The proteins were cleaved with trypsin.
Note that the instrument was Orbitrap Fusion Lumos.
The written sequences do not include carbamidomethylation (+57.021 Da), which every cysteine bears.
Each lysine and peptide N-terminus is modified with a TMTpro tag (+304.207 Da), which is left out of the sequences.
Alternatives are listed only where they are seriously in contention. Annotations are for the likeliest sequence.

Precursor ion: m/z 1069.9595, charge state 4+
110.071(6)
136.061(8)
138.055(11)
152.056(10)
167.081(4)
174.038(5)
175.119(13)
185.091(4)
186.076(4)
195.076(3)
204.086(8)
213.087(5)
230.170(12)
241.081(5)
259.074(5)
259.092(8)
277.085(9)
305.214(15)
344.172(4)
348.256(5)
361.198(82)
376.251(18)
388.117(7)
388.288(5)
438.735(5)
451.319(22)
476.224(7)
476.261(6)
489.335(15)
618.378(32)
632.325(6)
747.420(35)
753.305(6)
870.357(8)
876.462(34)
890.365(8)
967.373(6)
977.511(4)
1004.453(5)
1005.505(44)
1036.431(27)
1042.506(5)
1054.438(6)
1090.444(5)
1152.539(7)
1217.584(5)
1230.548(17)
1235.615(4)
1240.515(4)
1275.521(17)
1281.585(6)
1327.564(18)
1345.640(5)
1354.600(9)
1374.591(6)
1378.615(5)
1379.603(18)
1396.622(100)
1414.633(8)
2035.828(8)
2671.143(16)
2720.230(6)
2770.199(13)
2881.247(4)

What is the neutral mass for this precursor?
Neutral mass: 4275.809 Da; formula: (m/z − 1.00728) × 4.

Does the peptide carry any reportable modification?
Yes, it bears oxidation on M7 and phosphorylation on S23.

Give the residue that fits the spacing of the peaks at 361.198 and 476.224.
The distance between the peaks is 115.026, which fits the residue mass of aspartate (D), 115.027.

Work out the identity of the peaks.
175.119 y1 +R | 361.198 y2 +W | 476.224 y3 +D | 632.325 y4 +R | 1004.453 y7 +EQD | 1230.548 y9 +PE | 376.251 b1 +A | 489.335 b2 +L | 618.378 b3 +E | 747.420 b4 +E | 876.462 b5 +E | 1005.505 b6 +E | 1152.539 b7 +M[Oxidation] | 1281.585 b8 +E | 344.172 y2-NH3 | 1396.622 y11-H3PO4 | 2035.828 y16-H3PO4 | 2671.143 y22-H3PO4 | 2770.199 y23-H3PO4 | 1217.584 b8-CH4SO | 1345.640 b9-CH4SO | 348.256 a1 | 977.511 a6 | 185.091 int(DP-CO) | 213.087 int(DP) | 241.081 int(EE-H2O) | 259.074 int(EM[Oxidation]-H2O) | 259.092 int(EE) | 277.085 int(EM[Oxidation]) | 110.071 imm H | 305.214 tag ion

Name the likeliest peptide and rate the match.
{"ALEEEEM[Oxidation]EQVGQAEHLEEEHDPS[Phospho]PEEQDRDWR": 0.99}

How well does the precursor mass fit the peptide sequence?
The theoretical value, m/z 1069.9607, yields a relative error of -1.1 ppm.

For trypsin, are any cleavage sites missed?
It contains 1, located after R29.